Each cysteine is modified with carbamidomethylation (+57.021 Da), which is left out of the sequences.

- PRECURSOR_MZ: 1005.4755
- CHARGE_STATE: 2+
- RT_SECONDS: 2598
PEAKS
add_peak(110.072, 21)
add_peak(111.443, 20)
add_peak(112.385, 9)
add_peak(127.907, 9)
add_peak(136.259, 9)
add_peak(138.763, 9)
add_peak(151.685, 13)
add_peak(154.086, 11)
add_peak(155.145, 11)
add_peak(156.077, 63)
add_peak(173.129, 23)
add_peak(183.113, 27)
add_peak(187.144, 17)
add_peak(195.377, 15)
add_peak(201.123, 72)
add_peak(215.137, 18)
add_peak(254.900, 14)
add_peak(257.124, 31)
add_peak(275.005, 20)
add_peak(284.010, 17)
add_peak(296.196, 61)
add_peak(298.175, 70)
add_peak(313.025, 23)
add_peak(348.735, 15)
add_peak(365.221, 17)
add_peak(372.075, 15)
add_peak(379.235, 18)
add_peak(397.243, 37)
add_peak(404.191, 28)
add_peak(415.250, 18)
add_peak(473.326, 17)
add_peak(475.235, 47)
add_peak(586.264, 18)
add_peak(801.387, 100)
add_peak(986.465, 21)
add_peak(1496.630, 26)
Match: VTITVDEYSSNPTQAFTH
ID confidence: 90%
Molecular formula: C88H132N22O32
Protein's organism: Homo sapiens
Observed mass: 2008.936 Da
Residues the ladder does not order: V1-T2, I3-T4, D6-N11, P12-Q14
Assigned peaks:
mz,ion
110.072,immonium H
156.077,y1
173.129,a2
183.113,b2-H2O
187.144,int(TI-CO)
201.123,b2
215.137,int(TI)
257.124,y2
296.196,b3-H2O
397.243,b4-H2O
404.191,y3
415.250,b4
475.235,y4
586.264,y5-NH3
801.387,y7
1496.630,y13

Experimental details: organism=Homo sapiens. Fragmentation | HCD.